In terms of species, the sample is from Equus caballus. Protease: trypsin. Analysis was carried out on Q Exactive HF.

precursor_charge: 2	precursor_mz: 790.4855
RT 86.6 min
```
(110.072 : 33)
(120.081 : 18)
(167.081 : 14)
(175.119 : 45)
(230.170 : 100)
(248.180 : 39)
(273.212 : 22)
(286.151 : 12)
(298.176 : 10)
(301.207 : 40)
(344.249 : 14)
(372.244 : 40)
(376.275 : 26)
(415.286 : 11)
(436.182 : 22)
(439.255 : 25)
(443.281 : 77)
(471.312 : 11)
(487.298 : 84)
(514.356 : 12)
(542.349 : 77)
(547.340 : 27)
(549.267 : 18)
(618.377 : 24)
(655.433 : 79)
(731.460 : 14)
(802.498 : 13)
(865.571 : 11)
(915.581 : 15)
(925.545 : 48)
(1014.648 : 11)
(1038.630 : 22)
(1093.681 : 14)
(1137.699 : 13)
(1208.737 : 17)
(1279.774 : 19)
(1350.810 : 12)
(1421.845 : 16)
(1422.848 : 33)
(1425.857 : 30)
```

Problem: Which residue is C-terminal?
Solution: That is arginine (R).

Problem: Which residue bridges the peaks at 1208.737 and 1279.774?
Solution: Gap: 71.037 | Match: alanine (A) | Residue mass: 71.037

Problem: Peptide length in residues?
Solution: 13 residues long.

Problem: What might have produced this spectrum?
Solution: [TMT6plex]-AAAVLPILDLAQR
Confidence: very high, 99%
Could also be: none found

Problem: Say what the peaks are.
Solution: 175.12 [y_1]; 230.17 [cleaved tag]; 273.21 [a_1]; 286.15 [y_2-NH3]; 301.21 [b_1]; 344.25 [a_2]; 372.24 [b_2]; 415.29 [a_3]; 439.26 [internal PILD]; 443.28 [b_3]; 487.30 [y_4]; 514.36 [a_4]; 542.35 [b_4]; 655.43 [b_5]; 865.57 [b_7]; 925.55 [y_8]; 1038.63 [y_9]; 1093.68 [b_9]; 1137.70 [y_10]; 1208.74 [y_11]; 1279.77 [y_12]

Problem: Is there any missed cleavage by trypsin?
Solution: The peptide contains none.

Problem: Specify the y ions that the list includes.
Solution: y1, y4, y8, y9, y10, y11 and y12.

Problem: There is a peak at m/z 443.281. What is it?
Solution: Identity of m/z 443.281: b_3 - the first 3 residues (AAA), charge 1+.